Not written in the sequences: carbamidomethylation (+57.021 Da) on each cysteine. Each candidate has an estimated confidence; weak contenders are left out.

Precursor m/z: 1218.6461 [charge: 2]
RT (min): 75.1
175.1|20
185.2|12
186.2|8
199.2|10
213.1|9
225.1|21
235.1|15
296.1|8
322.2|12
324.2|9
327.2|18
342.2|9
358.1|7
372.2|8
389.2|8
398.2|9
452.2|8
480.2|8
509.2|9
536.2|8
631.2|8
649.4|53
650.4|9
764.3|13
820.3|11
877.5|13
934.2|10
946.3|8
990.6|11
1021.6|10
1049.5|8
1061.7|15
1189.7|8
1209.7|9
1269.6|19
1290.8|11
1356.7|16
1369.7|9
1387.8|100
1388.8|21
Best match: VINAGDGVGEHPTQALLDIFTIR (prob. 99%)
Modifications: none
Bonds covered: 15 of 22
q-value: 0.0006
Protein: Multifunctional protein CAD (CAD, P27708)
Residues: 2042-2064
Specificity: one end was not made by the enzyme
Interpreted peaks:
| m/z | ion |
|---|---|
| 175.1 | y_1 +R |
| 389.2 | y_3 +TI |
| 536.2 | y_4 +F |
| 649.4 | y_5 +I |
| 764.3 | y_6 +D |
| 877.5 | y_7 +L |
| 990.6 | y_8 +L |
| 1061.7 | y_9 +A |
| 1189.7 | y_10 +Q |
| 1290.8 | y_11 +T |
| 1387.8 | y_12 +P |
| 934.2 | y_17^2 |
| 213.1 | b_2 +VI |
| 327.2 | b_3 +N |
| 398.2 | b_4 +A |
| 1049.5 | b_11 |
| 372.2 | y_3-17 |
| 1369.7 | y_12-18 |
| 185.2 | a_2 |
| 1209.7 | precursor-18^2 |
| 650.4 | y_5+i |
| 1388.8 | y_12+i |

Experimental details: Sampled organism(s): Homo sapiens. The sample: run type: fraction series; strain: HCCLM3; material: cultured cells; health: hepatocellular carcinoma; medium: DMEM with 10% fetal bovine serum; extract: whole-cell lysate tryptic peptides, high-pH reversed-phase fractionated; fraction: 1. Protease for the digest: trypsin. Note that the data were acquired on Q Exactive HF with HCD fragmentation. Low-resolution MS/MS; allow 0.5 m/z on fragment masses.